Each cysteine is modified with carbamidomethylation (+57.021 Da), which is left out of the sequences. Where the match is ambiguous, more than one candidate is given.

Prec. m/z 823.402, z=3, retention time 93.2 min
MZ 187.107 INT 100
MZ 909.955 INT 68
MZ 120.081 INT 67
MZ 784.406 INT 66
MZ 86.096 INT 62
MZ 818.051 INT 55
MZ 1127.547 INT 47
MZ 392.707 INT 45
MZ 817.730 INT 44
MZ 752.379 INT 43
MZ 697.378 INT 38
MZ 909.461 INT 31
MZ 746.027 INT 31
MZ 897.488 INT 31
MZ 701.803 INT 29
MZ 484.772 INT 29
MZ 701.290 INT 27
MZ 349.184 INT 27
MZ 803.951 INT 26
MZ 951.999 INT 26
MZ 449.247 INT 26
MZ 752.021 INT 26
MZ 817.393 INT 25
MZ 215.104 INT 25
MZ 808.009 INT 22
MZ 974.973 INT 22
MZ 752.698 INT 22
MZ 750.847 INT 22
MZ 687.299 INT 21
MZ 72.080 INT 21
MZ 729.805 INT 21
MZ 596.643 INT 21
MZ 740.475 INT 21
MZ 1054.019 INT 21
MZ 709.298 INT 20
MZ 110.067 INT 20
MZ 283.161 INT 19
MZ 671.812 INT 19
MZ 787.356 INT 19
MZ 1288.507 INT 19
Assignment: DVFGTMGLSDQDIVALSGGHTLGR with a sodium ion in place of a proton (+21.982 Da); the site is not settled
ID confidence: 40%
Close rivals: anything else (confidence 60%)
Precursor neutral mass: 2467.184 Da
Interpreted peaks:
V immonium	72.080
L/I immonium	86.096
F immonium	120.081
a2	187.107
b2	215.104
y5-H2O++	283.161
y7++	349.184
y8++	392.707
y9++	449.247
y10++	484.772
y7	697.378
y8	784.406
parent-H2O+++	817.393
parent-NH3+++	817.730
y9	897.488
y18++	909.461
y18++ iso1	909.955
y19++	974.973
y21++	1054.019
y22++	1127.547
b12	1288.507

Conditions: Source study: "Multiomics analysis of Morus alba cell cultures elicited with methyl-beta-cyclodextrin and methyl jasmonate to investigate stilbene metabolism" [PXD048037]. Source species: Morus alba. Recorded for this sample: material: suspension culture cells; extract: total protein, phenol extraction, tryptic digest. The proteins had been digested by trypsin. Data were collected with CID fragmentation on 6550 iFunnel Q-TOF LC/MS.